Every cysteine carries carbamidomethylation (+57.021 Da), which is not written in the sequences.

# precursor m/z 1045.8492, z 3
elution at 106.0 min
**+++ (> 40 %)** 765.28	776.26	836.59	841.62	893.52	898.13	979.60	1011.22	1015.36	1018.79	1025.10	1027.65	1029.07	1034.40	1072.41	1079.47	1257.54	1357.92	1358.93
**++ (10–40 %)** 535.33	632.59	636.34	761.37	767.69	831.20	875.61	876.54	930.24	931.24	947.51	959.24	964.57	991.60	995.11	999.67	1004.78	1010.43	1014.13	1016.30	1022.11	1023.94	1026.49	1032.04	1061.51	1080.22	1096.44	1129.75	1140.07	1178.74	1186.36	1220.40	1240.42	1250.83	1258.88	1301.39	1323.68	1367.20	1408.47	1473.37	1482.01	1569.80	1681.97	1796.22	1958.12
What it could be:
- [-17.0265]-QGEEFEQKIGQPTLLLYVDAGAETMTQR, firm
Modifications: cyclisation to pyroglutamate on the N-terminus | Molecular formula: C137H215N35O47S | Calculated monoisotopic mass: 3134.5230 Da | Error: +0.9 ppm | Backbone bonds with an ion: 15 of 27 | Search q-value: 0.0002 | Protein: Adenylate kinase isoenzyme 1 (Ak1, Q9R0Y5) | Order taken from the database: Q1-Q7, P12-L15, M25-R28
Assignments: 1257.54 (b(11)), 979.60 (b(17)^2), 1079.47 (y(10)), 893.52 (y(8)), 841.62 (b(15)^2), 765.28 (y(6)), 898.13 (b(16)^2), 836.59 (y(7)), 1072.41 (b(9)), 1029.07 (b(18)^2), 1250.83 (b(23)^2), 1301.39 (b(24)^2), 535.33 (y(4)), 636.34 (y(5)), 1681.97 (b(15)), 1129.75 (b(10)), 1240.42 (b(11)-NH3), 964.57 (y(9)), 1186.36 (b(22)^2), 947.51 (y(9)-NH3), 831.20 (b(7)), 1408.47 (b(26)-H2O^2), 1061.51 (y(10)-H2O), 959.24 (b(8)), 1178.74 (y(11)), 995.11 (y(18)-H2O^2), 1958.12 (b(17))

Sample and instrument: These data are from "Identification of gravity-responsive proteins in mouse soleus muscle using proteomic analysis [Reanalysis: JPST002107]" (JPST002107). Sampled organism(s): Mus musculus. The sample: strain: C57BL/6J; material: soleus muscle; treatment: hypergravity. The peptides result from digestion with trypsin. The instrument in this experiment was LTQ Orbitrap Elite. Expect fragment mass errors of up to 0.5 m/z.